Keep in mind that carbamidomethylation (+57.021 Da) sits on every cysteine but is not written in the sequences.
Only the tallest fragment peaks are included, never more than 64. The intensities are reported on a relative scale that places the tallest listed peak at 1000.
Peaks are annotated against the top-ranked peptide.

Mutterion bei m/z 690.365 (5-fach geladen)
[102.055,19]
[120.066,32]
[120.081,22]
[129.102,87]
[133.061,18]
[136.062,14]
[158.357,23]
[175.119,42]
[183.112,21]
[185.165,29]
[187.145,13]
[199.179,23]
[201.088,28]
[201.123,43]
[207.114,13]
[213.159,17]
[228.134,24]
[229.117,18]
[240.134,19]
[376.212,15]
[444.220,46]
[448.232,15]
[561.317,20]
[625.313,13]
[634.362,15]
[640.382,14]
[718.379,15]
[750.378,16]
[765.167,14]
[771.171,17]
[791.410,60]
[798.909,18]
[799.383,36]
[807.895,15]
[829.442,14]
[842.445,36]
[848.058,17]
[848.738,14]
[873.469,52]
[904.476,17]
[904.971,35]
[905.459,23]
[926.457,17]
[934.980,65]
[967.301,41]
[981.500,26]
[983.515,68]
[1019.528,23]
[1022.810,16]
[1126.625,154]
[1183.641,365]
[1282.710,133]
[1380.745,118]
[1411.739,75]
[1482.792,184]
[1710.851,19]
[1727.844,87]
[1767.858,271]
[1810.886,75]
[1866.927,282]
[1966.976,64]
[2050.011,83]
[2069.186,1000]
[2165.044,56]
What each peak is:
102.055	Imm-E
120.081	Imm-F
175.119	y1
183.112	internal VT-H2O
185.165	internal VI-CO
201.088	internal AE
201.123	internal VT
213.159	internal VI
228.134	internal GIG
229.117	internal EV
376.212	y11+++
444.220	y4
799.383	b16++
873.469	y8
983.515	b20++
1126.625	y11
1183.641	y12
1282.710	y13
1411.739	y14
1482.792	y15
1710.851	b17
1767.858	b18
1866.927	b19
Peptide: NGDFGDKTGVILGHEGIGVVAEVGPGVTSLKPGDR
Posterior probability: 0.90
Other candidates: nothing close
PTMs: none
Chemical formula: C150H243N43O50
Share of listed intensity explained: 46%
Source protein: Alcohol dehydrogenase, propanol-preferring (adhP, P39451)
Position in protein: 45-79
Neutral mass: 3446.789 Da
Residues whose order the peaks leave open: N1-G16, P25-V27, T28-K31, P32-D34

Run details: Source organism: Escherichia coli. Conditions of this sample: strain: chi1488 (minicell-producing); material: minicells (cell poles); extract: anti-GFP pull-down of MS2-GFP-bound RNA, on-bead tryptic digest. The digest was prepared with trypsin. Acquisition instrument: Q Exactive Plus. Processing: isotope clusters collapsed and converted to charge 1; other peaks left as measured.